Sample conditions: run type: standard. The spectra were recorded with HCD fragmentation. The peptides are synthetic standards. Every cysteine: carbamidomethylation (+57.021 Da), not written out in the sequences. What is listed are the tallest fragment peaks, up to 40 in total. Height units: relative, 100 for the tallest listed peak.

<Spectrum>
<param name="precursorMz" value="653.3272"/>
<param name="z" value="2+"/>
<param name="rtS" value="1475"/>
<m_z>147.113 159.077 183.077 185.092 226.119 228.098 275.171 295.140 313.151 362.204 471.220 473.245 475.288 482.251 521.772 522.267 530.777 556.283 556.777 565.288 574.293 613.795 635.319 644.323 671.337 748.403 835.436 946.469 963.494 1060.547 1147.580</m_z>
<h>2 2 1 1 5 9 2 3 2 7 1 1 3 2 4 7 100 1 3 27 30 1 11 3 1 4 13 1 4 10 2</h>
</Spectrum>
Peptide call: ASSPQSLCLSQK
Estimated confidence: secure
PTMs: only the fixed ones | Theoretical neutral mass: 1304.6395 Da | Precursor mass error: +0.3 ppm | Explained intensity: 98% | Bond coverage: 10 of 11 | Order not shown by the fragments: A1-S2
Assignments:
147.113 y1
159.077 b2
185.092 int SP
226.119 int PQ
228.098 b3-H2O
275.171 y2
295.140 int SPQ-H2O
313.151 int SPQ
362.204 y3
471.220 b5
473.245 y8-H2O++
475.288 y4
482.251 y8++
521.772 y9-H2O++
522.267 y9-NH3++
530.777 y9++
565.288 y10-H2O++
574.293 y10++
635.319 y5
644.323 p-H2O++
671.337 b7
748.403 y6
835.436 y7
946.469 y8-NH3
963.494 y8
1060.547 y9
1147.580 y10